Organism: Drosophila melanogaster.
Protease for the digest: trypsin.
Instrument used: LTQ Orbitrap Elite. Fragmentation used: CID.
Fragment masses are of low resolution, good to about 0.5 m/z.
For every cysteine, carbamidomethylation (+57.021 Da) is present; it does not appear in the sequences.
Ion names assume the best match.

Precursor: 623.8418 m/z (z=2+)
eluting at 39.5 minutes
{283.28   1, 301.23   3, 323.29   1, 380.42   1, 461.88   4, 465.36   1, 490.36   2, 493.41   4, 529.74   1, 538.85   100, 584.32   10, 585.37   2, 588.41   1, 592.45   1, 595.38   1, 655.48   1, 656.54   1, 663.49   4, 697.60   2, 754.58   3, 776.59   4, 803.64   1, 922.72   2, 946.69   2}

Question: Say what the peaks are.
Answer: 538.85 is y12++; 584.32 is y6+; 461.88 is y10++; 493.41 is b6+; 663.49 is b8+; 301.23 is y3+; 754.58 is y8+; 585.37 is y6+ isotope

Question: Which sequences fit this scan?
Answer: GLPGPAGIPGEPGK
How sure: 99%